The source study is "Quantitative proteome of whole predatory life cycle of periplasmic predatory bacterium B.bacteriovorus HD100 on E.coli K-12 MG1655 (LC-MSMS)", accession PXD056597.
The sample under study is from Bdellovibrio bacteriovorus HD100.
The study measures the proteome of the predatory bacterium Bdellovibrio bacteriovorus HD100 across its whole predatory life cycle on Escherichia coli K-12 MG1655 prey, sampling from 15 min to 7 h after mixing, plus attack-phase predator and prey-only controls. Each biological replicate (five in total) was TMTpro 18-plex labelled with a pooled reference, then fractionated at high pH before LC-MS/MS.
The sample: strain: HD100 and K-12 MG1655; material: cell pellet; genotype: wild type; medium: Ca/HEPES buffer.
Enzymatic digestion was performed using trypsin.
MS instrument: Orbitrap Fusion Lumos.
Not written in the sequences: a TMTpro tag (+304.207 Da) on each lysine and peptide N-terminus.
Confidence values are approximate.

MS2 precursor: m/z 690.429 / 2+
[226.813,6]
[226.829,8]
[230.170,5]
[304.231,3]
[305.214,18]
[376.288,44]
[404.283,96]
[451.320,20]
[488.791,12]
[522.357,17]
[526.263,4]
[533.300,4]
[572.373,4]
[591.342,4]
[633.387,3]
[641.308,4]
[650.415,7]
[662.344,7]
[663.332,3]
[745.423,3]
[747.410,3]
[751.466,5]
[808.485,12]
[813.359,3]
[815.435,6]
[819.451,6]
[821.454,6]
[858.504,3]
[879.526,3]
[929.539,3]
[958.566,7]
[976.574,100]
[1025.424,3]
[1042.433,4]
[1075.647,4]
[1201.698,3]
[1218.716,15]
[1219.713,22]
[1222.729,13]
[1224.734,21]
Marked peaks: 451.320 y1+, 522.357 y2+, 650.415 y3+, 751.466 y4+, 808.485 y5+, 879.526 y6+, 976.574 y7+, 488.791 y7++, 404.283 b1+, 572.373 b3+, 858.504 b6+, 929.539 b7+, 633.387 y3-NH3+, 958.566 y7-H2O+, 376.288 a1+, 526.263 internal-PAGTQA, 305.214 tag ion
Match: VPAGTQAK
Probability correct: 0.99
Molecular formula: C49[13C]14H108N12[15N]4O17
Calculated mass: 1378.8429 Da
Share of listed intensity explained: 70%
Bond coverage: 7 of 7
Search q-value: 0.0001
Protein match: Mannose-1-phosphate guanyltransferase (Bd0153, Q6MRD5)
Precursor neutral mass: 1378.843 Da